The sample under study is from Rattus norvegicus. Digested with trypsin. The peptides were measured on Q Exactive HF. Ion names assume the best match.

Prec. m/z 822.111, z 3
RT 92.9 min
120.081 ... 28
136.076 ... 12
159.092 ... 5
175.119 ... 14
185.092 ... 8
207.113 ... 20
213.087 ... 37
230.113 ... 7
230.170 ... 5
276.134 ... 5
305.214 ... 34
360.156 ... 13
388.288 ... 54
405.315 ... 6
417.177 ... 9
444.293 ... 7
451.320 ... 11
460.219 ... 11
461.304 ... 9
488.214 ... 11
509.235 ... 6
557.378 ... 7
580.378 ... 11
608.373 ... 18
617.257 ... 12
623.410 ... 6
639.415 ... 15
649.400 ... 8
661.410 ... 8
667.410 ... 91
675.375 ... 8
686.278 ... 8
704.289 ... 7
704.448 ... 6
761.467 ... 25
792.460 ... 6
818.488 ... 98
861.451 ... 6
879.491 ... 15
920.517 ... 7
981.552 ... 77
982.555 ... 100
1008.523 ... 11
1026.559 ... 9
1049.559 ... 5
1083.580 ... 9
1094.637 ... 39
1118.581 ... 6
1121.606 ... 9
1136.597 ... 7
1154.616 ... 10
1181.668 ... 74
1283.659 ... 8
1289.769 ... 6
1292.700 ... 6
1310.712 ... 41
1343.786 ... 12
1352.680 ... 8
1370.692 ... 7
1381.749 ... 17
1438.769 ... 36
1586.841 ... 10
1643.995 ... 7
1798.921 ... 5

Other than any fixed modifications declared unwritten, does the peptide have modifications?
Yes, the peptide has a TMTpro tag on K3.

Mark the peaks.
175.12 -> y1, 444.29 -> y4, 557.38 -> y5, 704.45 -> y6, 761.47 -> y7, 818.49 -> y8, 981.55 -> y9, 1094.64 -> y10, 1181.67 -> y11, 1310.71 -> y12, 1381.75 -> y13, 1438.77 -> y14, 667.41 -> b3, 879.49 -> b5, 1026.56 -> b6, 1083.58 -> b7, 1154.62 -> b8, 1283.66 -> b9, 1370.69 -> b10, 1292.70 -> y12-H2O, 649.40 -> b3-H2O, 1136.60 -> b8-H2O, 1352.68 -> b10-H2O, 207.11 -> a2, 639.42 -> a3, 185.09 -> PD-CO internal, 213.09 -> PD internal, 276.13 -> FGA internal, 360.16 -> PDF internal, 417.18 -> PDFG internal, 488.21 -> PDFGA internal, 580.38 -> FK[TMTpro] internal, 617.26 -> PDFGAE internal, 792.46 -> FK[TMTpro]PD internal, 120.08 -> immonium F, 136.08 -> immonium Y, 305.21 -> tag ion

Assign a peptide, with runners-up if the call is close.
SFK[TMTpro]PDFGAESIYGGFLLGVR
Confidence: 0.99
Not ruled out: nothing close

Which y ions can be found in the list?
y1, y4, y5, y6, y7, y8, y9, y10, y11, y12, y13 and y14.

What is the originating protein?
Coatomer subunit beta' (Copb2, O35142), residues 423 to 442.

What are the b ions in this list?
b3, b5, b6, b7, b8, b9 and b10.

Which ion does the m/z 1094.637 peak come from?
That's y10 at m/z 1094.637, in other words the last 10 residues (IYGGFLLGVR), charge 1+.